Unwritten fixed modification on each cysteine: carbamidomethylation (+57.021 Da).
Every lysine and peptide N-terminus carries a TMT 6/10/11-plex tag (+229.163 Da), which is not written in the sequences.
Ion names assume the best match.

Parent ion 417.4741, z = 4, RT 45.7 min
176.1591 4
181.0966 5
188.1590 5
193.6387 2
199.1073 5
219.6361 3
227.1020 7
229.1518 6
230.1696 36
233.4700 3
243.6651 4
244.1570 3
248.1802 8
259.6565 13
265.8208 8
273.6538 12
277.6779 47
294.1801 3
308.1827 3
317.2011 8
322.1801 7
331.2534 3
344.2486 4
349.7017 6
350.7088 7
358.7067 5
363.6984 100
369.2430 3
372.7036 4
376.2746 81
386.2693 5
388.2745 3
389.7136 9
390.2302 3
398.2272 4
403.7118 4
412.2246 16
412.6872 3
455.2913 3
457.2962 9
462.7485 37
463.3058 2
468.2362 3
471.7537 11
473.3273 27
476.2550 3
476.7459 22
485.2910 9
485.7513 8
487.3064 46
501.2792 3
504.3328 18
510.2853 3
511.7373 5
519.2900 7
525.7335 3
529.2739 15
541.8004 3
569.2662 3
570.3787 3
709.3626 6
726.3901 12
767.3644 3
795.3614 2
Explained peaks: 376.2746: y1 +K | 504.3328: y2 +Q | 386.2693: b1 +R | 193.6387: b1²⁺ | 273.6538: b2²⁺ +C | 322.1801: b3²⁺ +P | 412.6872: b4²⁺ +T[Phospho] | 525.7335: b6²⁺ +PE | 487.3064: y2-NH3 | 244.1570: y2-NH3²⁺ | 529.2739: b2-NH3 | 726.3901: b4-H3PO4 | 363.6984: b4-H3PO4²⁺ | 412.2246: b5-H3PO4²⁺ | 476.7459: b6-H3PO4²⁺ | 199.1073: int(PE-CO) | 227.1020: int(PE) | 230.1696: cleaved tag
Assignment: RCPT[Phospho]PEIQK
Chance of being right: 0.99
Alternatives: none
Modified residues: phosphorylation on T4 | Formula: C63[13C]8H122N17[15N]2O22PS | Share of listed intensity explained: 55% | Cleavages seen: 7 of 8 | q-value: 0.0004 | Protein: Ubiquitin carboxyl-terminal hydrolase 8 (USP8, P40818) | Location: 574-582 | Observed mass: 1665.867 Da

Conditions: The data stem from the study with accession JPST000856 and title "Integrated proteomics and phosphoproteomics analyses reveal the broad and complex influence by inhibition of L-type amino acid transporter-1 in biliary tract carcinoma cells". The sample derives from Homo sapiens. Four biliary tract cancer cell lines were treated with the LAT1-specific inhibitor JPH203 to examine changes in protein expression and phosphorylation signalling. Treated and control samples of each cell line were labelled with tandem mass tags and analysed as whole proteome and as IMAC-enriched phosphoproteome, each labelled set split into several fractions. Peptides were produced with trypsin as the protease. Instrument of acquisition: Q Exactive.